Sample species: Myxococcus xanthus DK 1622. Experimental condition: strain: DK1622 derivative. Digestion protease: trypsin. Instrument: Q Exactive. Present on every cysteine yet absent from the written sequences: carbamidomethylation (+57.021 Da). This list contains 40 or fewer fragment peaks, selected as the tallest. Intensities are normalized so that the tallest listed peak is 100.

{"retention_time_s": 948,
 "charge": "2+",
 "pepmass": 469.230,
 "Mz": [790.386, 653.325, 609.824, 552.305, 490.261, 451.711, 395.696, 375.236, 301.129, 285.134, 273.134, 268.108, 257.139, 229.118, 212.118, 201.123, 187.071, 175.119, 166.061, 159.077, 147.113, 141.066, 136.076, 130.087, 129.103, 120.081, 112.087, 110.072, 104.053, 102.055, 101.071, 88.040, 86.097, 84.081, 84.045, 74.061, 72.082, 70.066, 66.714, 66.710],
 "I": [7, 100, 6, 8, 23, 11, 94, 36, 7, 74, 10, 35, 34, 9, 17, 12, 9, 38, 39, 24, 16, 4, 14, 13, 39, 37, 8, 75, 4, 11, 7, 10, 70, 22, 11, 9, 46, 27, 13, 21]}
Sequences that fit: {"FHYDSIR": 0.99}
Chemical formula: C43H60N12O12
Theoretical neutral mass: 936.4454 Da
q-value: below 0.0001
Protein match: TonB dependent receptor (MXAN_5023, Q1D2E5)
Residues: 468-474
Protein's organism: Myxococcus xanthus
Peaks accounted for:
86.10  L/I immonium
88.04  D immonium
110.07  H immonium
112.09  R-NH3 immonium
120.08  F immonium
136.08  Y immonium
175.12  y1
201.12  int(SI)
257.14  a2
273.13  int(HY-CO)
285.13  b2
301.13  int(HY)
375.24  y3
395.70  y6++
490.26  y4
653.33  y5
790.39  y6